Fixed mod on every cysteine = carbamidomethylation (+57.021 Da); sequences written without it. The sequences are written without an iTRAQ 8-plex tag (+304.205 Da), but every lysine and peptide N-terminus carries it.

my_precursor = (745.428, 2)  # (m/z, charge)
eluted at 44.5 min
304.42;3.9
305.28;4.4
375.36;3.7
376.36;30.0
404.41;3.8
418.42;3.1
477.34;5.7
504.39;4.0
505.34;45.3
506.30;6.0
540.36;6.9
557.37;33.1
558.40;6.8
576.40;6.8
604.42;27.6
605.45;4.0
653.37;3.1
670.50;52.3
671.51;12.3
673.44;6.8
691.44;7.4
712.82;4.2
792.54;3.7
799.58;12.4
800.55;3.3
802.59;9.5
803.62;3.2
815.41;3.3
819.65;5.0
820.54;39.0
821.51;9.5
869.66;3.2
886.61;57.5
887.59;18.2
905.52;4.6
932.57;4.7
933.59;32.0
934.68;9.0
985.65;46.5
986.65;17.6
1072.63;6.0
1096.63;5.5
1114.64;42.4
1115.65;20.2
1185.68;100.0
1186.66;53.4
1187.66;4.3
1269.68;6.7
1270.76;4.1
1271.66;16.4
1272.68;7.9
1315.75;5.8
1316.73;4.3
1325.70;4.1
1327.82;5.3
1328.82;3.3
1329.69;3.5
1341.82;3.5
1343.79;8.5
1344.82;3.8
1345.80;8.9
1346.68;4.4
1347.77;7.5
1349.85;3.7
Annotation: 557.37 (y5); 670.50 (y6); 799.58 (y7); 886.61 (y8); 985.65 (y9); 1114.64 (y10); 376.36 (b1); 505.34 (b2); 604.42 (b3); 691.44 (b4); 820.54 (b5); 933.59 (b6); 1315.75 (b10); 540.36 (y5-17); 653.37 (y6-17); 1096.63 (y10-18); 673.44 (b4-18); 802.59 (b5-18); 477.34 (a2); 576.40 (a3); 792.54 (a5); 506.30 (b2 M+1); 558.40 (y5 M+1); 605.45 (b3 M+1); 671.51 (y6 M+1); 800.55 (y7 M+1); 803.62 (b5-18 M+1); 821.51 (b5 M+1); 887.59 (y8 M+1); 934.68 (b6 M+1); 986.65 (y9 M+1); 1115.65 (y10 M+1); 1316.73 (b10 M+1)
Matches:
#1 AEVSELPSVVR (confidence 99%)
PTMs: only the fixed ones | Chemical formula: C58[13C]7H112N17[15N]O21 | Calculated mass: 1488.8455 Da | Bond coverage: 7 of 10 | Residues the ladder does not order: P7-V10

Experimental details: Sampled organism(s): Rattus rattus. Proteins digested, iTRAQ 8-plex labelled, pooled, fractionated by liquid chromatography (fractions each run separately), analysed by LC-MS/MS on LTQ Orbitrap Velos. The sample: material: INS-1E insulinoma cells; strain: INS-1E. The digest was prepared with trypsin. Fragmentation: CID; instrument: LTQ Orbitrap Velos. Fragment m/z values are accurate only to about 0.5.